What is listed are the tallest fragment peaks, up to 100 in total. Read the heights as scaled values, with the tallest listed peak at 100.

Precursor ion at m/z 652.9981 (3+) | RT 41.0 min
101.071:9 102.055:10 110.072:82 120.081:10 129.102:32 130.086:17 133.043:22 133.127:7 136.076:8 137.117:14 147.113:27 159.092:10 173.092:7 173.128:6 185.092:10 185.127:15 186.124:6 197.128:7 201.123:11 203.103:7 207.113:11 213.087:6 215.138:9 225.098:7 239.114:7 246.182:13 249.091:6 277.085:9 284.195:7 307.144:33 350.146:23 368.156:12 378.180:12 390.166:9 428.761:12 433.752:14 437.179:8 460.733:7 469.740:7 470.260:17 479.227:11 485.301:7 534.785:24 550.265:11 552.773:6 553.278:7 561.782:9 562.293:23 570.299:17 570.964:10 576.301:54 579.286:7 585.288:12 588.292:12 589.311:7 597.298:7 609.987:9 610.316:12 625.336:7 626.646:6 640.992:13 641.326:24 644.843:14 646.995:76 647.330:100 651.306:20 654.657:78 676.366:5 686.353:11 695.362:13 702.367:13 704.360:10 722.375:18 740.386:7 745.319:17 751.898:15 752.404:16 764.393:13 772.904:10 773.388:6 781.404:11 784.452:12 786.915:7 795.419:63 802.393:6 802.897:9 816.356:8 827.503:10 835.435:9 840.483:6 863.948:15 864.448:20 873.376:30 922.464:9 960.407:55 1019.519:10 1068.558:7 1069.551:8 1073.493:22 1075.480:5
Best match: ETHSVDRLPSALTATAC[Carbamidomethyl]K
Confidence: firm
Molecular formula: C81H137N25O29S
Protein: La-related protein 4B (LARP4B, Q92615)
Observed mass: 1955.972 Da
Annotated peaks: a1+ at 102.06; Imm-H at 110.07; y1-H2O+ at 129.10; y1-NH3+ at 130.09; Imm-C(cam) at 133.04; y1+ at 147.11; int. TA at 173.09; int. PS at 185.09; int. AL at 185.13; int. LT-H2O at 197.13; a2+ at 203.10; b2-H2O+ at 213.09; int. LT at 215.14; int. HS at 225.10; int. TH at 239.11; y2+ at 307.14; b3-H2O+ at 350.15; b3+ at 368.16; y3+ at 378.18; b4-H2O+ at 437.18; b8-H2O++ at 460.73; b8++ at 469.74; int. PSALT at 470.26; y4+ at 479.23; y5+ at 550.27; b10-H2O++ at 552.77; b10-H2O++ M+1 at 553.28; b10++ at 561.78; y16+++ at 576.30; b11-H2O++ at 588.29; b11++ at 597.30; y17+++ at 609.99; y17+++ M+1 at 610.32; precursor-H2O+++ at 647.00; precursor-H2O+++ M+1 at 647.33; y6+ at 651.31; b13-H2O++ at 695.36; y13++ at 702.37; b13++ at 704.36; y14++ at 751.90; y14++ M+1 at 752.40; y7+ at 764.39; b15-H2O++ at 781.40; y15++ at 795.42; y8+ at 835.44; y16++ at 863.95; y16++ M+1 at 864.45; y9+ at 922.46; y10+ at 1019.52

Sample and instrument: The sample was sourced from Homo sapiens. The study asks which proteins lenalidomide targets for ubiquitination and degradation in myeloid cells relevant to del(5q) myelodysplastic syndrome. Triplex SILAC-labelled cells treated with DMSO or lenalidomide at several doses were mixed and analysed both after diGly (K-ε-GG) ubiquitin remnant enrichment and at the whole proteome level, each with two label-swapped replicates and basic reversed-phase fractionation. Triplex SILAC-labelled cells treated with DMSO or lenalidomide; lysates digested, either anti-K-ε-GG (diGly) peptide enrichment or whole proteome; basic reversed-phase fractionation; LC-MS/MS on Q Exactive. The sample: extract: whole proteome; method: triplex SILAC (light/medium/heavy), basic reversed-phase fractionation, Q Exactive; silac mix: light lenalidomide 1 uM, medium lenalidomide 10 uM, heavy DMSO; fraction: 05. The proteins underwent trypsin digestion. MS2 fragmentation method: HCD.